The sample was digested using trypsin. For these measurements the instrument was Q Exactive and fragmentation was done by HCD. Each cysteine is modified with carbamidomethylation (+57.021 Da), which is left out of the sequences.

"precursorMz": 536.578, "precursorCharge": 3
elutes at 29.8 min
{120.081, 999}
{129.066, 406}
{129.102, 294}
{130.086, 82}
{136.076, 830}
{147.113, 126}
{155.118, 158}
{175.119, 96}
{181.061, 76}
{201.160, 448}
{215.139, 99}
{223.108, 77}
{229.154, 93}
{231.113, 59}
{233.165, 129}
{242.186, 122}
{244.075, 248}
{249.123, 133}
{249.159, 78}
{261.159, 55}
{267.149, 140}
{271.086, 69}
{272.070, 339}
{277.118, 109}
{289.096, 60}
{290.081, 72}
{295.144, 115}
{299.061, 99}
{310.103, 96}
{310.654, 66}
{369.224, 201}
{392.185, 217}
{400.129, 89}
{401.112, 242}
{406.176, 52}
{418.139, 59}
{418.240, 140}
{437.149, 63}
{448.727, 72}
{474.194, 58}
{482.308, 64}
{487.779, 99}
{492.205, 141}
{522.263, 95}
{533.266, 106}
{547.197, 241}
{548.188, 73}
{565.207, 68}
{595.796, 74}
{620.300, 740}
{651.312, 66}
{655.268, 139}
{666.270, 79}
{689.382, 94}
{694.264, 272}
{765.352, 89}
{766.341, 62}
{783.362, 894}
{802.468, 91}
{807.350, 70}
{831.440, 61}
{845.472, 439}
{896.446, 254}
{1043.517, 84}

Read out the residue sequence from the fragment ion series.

For the precursor at m/z 536.578 in charge state 3+, the neutral mass is 1606.712 Da.

Start at 19.018 (water plus a proton) and follow the y series from the C-terminus:
y1 147.113: +128.095 = K
y3 418.240: +271.127 = a gap that may be D + R (this step gives no order)
y4 533.266: +115.026 = D
y5 620.300: +87.034 = S
y6 783.362: +163.062 = Y
y7 896.446: +113.084 = L/I
y8 1043.517: +147.071 = F
Subtract the last y ion from the whole peptide (MH+): 564.20 = a gap of unknown composition

For the b series, read from the N-terminus and start from a proton (1.007):
b2 289.096: +288.089 = a gap that may be C(+57.02) + Q (this step gives no order)
b3 418.139: +129.043 = E
b4 565.207: +147.068 = F

Putting the steps together: {288.089}EFFLYSD{271.127}K. This is not a full sequence. L stands for leucine or isoleucine, which have the same mass.

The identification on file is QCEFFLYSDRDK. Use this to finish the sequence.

The gap of 288.089 is QC(+57.02), calculated 288.089.
The gap of 271.127 is RD, calculated 271.128.
Whole peptide: calculated 1606.709 Da, measured 1606.712.

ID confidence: very strong, 99%
Fragment ions:
- imm(F), 120.081
- y1-H2O, 129.102
- y1-NH3, 130.086
- imm(Y), 136.076
- y1, 147.113
- int FL-CO, 233.165
- int EF-CO, 249.123
- int FL, 261.159
- int FF-CO, 267.149
- b2-H2O, 271.086
- b2-NH3, 272.070
- int EF, 277.118
- b2, 289.096
- int CE, 290.081
- int FF, 295.144
- y5++, 310.654
- y6++, 392.185
- b3-H2O, 400.129
- b3-NH3, 401.112
- b3, 418.139
- y3, 418.240
- int CEF, 437.149
- y7++, 448.727
- int SDRD, 474.194
- y8++, 522.263
- y4, 533.266
- b4-H2O, 547.197
- b4, 565.207
- y9++, 595.796
- y5, 620.300
- y10-H2O++, 651.312
- b5-H2O, 694.264
- y6-H2O, 765.352
- y6-NH3, 766.341
- y6, 783.362
- b6-H2O, 807.350
- y7, 896.446
- y8, 1043.517